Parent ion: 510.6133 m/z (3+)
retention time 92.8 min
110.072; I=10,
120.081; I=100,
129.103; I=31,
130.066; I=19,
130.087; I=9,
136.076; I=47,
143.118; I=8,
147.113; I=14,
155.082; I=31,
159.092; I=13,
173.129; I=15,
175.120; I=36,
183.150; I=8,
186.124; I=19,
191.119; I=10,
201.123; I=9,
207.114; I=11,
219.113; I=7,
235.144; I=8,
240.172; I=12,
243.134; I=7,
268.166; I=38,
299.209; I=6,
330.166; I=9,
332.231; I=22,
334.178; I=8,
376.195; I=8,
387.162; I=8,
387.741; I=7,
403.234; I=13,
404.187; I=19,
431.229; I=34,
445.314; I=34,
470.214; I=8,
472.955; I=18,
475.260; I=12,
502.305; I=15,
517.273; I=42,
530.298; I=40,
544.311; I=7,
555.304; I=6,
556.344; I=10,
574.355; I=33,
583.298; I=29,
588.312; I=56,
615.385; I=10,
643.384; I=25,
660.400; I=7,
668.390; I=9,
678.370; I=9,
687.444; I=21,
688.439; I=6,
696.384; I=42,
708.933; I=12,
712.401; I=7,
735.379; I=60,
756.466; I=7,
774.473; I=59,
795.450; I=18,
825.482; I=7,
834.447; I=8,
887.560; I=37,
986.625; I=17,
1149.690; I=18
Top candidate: AGHGFLLVFAINDR [99%]
PTMs: none
Error: +2.0 ppm
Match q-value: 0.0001
Observed mass: 1528.818 Da
Order taken from the database: A1-F5, N12-D13
Fragment ions: 110.072: Imm-H; 120.081: Imm-F; 175.120: y1; 387.162: y3-NH3; 404.187: y3; 470.214: b5; 517.273: y4; 555.304: a6; 583.298: b6; 588.312: y5; 668.390: a7; 696.384: b7; 735.379: y6; 795.450: b8; 834.447: y7

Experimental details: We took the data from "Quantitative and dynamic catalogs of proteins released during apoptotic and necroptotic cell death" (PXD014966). In terms of species, the sample is from Homo sapiens. Experimental condition: time: 3 h; method: label-free. Protease used: trypsin. Spectra were acquired by HCD fragmentation.